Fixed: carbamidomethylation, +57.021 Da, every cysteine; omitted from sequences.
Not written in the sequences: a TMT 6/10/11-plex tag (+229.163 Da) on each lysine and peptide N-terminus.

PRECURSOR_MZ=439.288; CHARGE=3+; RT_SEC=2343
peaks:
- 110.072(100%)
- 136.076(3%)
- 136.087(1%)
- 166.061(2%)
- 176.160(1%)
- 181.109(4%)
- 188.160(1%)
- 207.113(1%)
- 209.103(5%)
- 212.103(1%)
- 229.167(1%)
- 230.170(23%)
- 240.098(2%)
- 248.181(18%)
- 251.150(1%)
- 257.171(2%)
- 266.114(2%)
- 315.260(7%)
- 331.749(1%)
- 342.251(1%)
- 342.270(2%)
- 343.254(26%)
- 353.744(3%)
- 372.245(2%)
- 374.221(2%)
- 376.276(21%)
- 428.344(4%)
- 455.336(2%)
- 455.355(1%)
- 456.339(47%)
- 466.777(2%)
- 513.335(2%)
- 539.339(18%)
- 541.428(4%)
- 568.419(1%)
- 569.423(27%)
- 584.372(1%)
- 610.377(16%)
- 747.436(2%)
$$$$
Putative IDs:
  ILIHAYK: almost certain
Mods: only the fixed ones; Calculated mass: 1314.8429 Da; Bond coverage: 6 of 6
Peak annotations: imm(H) = 110.072, imm(Y) = 136.076, int. HA-CO = 181.109, int. HA = 209.103, intact tag = 230.170, int. IH = 251.150, a1 = 315.260, b1 = 343.254, b4(2+) = 353.744, y4(2+) = 374.221, y1 = 376.276, a2 = 428.344, b2 = 456.339, y2 = 539.339, a3 = 541.428, b3 = 569.423, y3 = 610.377, y4 = 747.436

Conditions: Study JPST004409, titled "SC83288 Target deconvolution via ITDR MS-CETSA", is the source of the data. The sample material stems from Plasmodium falciparum. Target deconvolution of the antimalarial compound SC83288 in live Plasmodium falciparum using isothermal dose-response mass spectrometry cellular thermal shift assay (ITDR-MS-CETSA). Cells were treated with a 10-point drug concentration range plus DMSO, heated at one of four temperatures (37, 50, 55, 60 °C), and the dose series was multiplexed by TMT labelling and split into 20 high-pH fractions per temperature. The sample: run type: fraction series; material: live cells; treatment: SC83288 dose series and vehicle (DMSO); thermal challenge temperature: 37 °C; TMT channels: 10-point SC83288 concentration range and DMSO; fraction: 8. Digestion enzyme: trypsin. The instrument in this experiment was Q Exactive; ions were fragmented by HCD.